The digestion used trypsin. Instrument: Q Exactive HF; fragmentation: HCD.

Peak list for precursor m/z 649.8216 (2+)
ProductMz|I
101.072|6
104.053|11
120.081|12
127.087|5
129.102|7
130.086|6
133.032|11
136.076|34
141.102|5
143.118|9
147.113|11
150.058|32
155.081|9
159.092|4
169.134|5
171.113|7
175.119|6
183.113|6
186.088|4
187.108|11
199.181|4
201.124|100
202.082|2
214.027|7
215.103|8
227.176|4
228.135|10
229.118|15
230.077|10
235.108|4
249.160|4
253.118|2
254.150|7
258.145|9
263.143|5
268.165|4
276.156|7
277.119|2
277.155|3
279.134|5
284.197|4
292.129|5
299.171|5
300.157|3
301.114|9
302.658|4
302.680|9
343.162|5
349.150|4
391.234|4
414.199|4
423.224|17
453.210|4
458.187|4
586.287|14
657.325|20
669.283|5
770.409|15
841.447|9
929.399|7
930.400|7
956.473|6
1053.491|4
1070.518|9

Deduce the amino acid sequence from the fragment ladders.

The precursor has m/z 649.8216 and charge 2+, which gives a neutral mass of 1297.629 Da.

Beginning at water plus a proton (19.018), read the y ions from the C-terminus:
y1 147.113: +128.095 = K
y2 276.156: +129.043 = E
y3 423.224: +147.068 = F
y4 586.287: +163.063 = Y
y5 657.325: +71.038 = A
y6 770.409: +113.084 = L/I
y7 841.447: +71.038 = A
y8 956.473: +115.026 = D
y9 1070.518: +114.045 = N
Beyond the last y ion, up to the whole peptide (MH+): 228.12 = a gap that could be D + L/I, or E + V

With a proton (1.007) as the starting point, the b ladder from the N-terminus reads:
b2 229.118: +228.111 = a gap that could be D + L/I, or E + V, or M + P
b3 343.162: +114.044 = N
b4 458.187: +115.025 = D

Putting the steps together: <gap 228.111>NDALAYFEK. This is not a full sequence. L stands for leucine or isoleucine, which have the same mass.

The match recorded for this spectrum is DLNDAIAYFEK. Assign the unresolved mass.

228.111 Da is DL, whose residues add up to 228.111.
Peptide mass: 1297.619 Da (calculated).

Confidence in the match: confident
Fragment assignments: 120.08 (Imm-F), 129.10 (y1-H2O), 130.09 (y1-NH3), 136.08 (Imm-Y), 147.11 (y1), 201.12 (a2), 202.08 (internal ND-CO), 228.14 (internal LN), 229.12 (b2), 230.08 (internal ND), 235.11 (internal AY), 258.15 (y2-H2O), 276.16 (y2), 277.12 (internal FE), 300.16 (internal DAI), 301.11 (internal NDA), 343.16 (b3), 414.20 (internal LNDA), 423.22 (y3), 458.19 (b4), 586.29 (y4), 657.33 (y5), 770.41 (y6), 841.45 (y7), 956.47 (y8), 1053.49 (y9-NH3), 1070.52 (y9)